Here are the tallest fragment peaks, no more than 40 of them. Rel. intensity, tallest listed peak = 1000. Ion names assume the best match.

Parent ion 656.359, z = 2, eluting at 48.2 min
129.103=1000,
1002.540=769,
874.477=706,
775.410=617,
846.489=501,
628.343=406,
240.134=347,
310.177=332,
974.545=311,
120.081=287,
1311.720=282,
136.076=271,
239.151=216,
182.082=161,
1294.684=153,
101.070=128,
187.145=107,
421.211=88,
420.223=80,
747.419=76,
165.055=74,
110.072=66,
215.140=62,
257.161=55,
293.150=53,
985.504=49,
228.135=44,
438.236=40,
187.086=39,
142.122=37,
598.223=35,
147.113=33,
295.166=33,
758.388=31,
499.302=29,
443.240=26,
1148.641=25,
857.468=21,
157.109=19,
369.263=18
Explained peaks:
- 182.082: y1+
- 310.177: y2+
- 438.236: y3+
- 499.302: b5+
- 628.343: b6+
- 775.410: b7+
- 874.477: b8+
- 1002.540: b9+
- 293.150: y2-NH3+
- 420.223: y3-H2O+
- 421.211: y3-NH3+
- 239.151: b2-NH3+
- 758.388: b7-NH3+
- 985.504: b9-NH3+
- 747.419: a7+
- 846.489: a8+
- 974.545: a9+
- 228.135: internal VQ
- 257.161: internal QK
- 101.070: imm. Q
- 120.081: imm. F
- 136.076: imm. Y
Top hit: RVVGSEFVQKY 0.99
PTMs: none
Formula: C60H94N16O17
Calculated mass: 1310.6983 Da
Matched intensity: 69%
Measured neutral mass: 1310.703 Da
Order not shown by the fragments: R1-S5

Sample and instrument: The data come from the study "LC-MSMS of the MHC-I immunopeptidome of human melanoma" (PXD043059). Sample source (organism): Homo sapiens. Note that the peptides were measured with no protease digestion. Measurements were performed with orbitrap as the instrument.